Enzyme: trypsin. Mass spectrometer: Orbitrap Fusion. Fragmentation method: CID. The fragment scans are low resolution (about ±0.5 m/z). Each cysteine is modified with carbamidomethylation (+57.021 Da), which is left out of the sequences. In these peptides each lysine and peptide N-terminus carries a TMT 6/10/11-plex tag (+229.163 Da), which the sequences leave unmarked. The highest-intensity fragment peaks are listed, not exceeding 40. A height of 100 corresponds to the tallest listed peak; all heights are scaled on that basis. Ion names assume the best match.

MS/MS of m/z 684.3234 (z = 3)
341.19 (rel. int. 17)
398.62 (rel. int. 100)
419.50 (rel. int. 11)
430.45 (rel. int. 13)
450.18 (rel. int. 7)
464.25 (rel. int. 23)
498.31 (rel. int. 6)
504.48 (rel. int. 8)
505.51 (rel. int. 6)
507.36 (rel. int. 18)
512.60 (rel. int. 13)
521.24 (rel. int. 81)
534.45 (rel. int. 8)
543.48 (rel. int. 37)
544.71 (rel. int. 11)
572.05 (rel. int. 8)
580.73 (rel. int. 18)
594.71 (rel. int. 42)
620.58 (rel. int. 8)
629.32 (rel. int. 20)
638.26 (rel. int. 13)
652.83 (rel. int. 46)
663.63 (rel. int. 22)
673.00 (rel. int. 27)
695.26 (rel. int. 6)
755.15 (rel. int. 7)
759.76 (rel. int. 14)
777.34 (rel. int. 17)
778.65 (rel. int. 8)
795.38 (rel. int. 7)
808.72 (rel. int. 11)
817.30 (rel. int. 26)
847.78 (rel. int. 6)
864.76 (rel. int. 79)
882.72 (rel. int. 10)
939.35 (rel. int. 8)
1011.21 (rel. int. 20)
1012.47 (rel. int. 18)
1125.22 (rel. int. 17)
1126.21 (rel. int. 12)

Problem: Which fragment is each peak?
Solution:
419.50  y3 +MIR
534.45  y4 +D
663.63  y5 +E
777.34  y6 +N
864.76  y7 +S
755.15  y12++
430.45  b2 +EA
543.48  b3 +I
341.19  b4++ +H
795.38  b5 +D
398.62  b5++
521.24  b7++ +MN
594.71  b8++ +F
638.26  b9++ +S
695.26  b10++ +N
759.76  b11++ +E
817.30  b12++ +D
882.72  b13++ +M
939.35  b14++ +I

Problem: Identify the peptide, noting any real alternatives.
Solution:
- EAIHDMNFSNEDMIR: 99%

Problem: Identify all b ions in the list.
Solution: b2, b3, b4, b5, b7, b8, b9, b10, b11, b12, b13 and b14.

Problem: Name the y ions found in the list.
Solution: y3, y4, y5, y6, y7 and y12.

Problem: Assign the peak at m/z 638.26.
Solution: Ion: b9++. m/z: 638.26. Corresponds to the first 9 residues (EAIHDMNFS), charge 2+.